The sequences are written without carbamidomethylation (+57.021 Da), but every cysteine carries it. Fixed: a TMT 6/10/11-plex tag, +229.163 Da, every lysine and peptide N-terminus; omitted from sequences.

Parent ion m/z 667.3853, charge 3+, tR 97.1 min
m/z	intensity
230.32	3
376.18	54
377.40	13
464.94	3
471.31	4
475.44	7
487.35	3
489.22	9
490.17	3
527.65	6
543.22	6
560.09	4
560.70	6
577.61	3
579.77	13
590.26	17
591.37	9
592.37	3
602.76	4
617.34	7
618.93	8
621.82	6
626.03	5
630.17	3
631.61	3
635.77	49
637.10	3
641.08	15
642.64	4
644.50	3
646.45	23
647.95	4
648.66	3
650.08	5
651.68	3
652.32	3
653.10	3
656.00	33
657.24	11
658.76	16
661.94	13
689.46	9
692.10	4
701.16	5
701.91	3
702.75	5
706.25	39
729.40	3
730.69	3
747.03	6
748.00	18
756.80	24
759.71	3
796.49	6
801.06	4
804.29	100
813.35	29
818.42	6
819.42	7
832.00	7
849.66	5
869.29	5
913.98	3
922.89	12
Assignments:
* 376.18 = y1
* 489.22 = y2
* 490.17 = y2 iso1
* 590.26 = y3
* 591.37 = y3 iso1
* 656.00 = b11²⁺
* 689.46 = y4
* 701.16 = b4
* 706.25 = b12²⁺
* 756.80 = b13²⁺
* 813.35 = b14²⁺
* 818.42 = y5
Plausible peptides:
1. TLQEPGAGAQEVTLK	0.90
PTMs: only the fixed ones
Molecular formula: C82[13C]8H152N20[15N]2O28
Calculated monoisotopic mass: 1999.1356 Da
Matched intensity: 34%
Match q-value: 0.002
Protein: Family with sequence similarity 171, member A1 (Fam171a1, A2ATK9)
Species: Mus musculus
Residues the ladder does not order: T1-E4, P5-Q10

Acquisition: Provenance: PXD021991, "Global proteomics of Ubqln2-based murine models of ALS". The study covers Homo sapiens and Mus musculus. Sample conditions: material: hippocampus; tmt channels: Ubqln2 knockout and wild type littermates mixed; method: TMT10-plex SPS-MS3, Orbitrap Fusion; fraction: 4. Cleavage enzyme: trypsin. Precursor fragmentation: CID. Fragment masses are of low resolution, good to about 0.5 m/z.